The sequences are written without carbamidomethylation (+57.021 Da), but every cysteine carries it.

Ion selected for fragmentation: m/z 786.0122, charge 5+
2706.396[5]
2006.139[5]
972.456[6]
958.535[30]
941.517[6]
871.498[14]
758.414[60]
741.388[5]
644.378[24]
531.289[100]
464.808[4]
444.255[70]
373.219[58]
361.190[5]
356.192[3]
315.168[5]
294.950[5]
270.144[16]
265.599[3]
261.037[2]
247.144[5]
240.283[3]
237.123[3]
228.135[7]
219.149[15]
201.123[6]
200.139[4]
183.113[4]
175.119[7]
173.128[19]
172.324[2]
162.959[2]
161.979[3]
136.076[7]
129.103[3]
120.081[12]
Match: FVNPVHYDLHVKPLLEEDTYTGTVSISINLSAPTR, probability 90%
Mods: none
Mass error: -0.4 ppm
Bond coverage: 11 of 34
Species: Homo sapiens
Precursor neutral mass: 3925.025 Da
Ions assigned:
2706.396[5] = ?
2006.139[5] = ?
972.456[6] = b8
958.535[30] = y9
941.517[6] = ?
871.498[14] = y8
758.414[60] = y7
741.388[5] = y7-NH3
644.378[24] = y6
531.289[100] = y5
464.808[4] = ?
444.255[70] = y4
373.219[58] = y3
361.190[5] = b3
356.192[3] = y3-NH3
315.168[5] = internal-SIN
294.950[5] = ?
270.144[16] = internal-APT
265.599[3] = ?
261.037[2] = ?
247.144[5] = b2
240.283[3] = ?
237.123[3] = ?
228.135[7] = internal-IN
219.149[15] = a2
201.123[6] = internal-TV
200.139[4] = internal-IN-CO
183.113[4] = internal-TV-H2O
175.119[7] = y1
173.128[19] = internal-TV-CO
172.324[2] = ?
162.959[2] = ?
161.979[3] = ?
136.076[7] = Imm-Y
129.103[3] = ?
120.081[12] = Imm-F

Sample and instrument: The sample was sourced from Homo sapiens. Tandem mass spectra were obtained by HCD.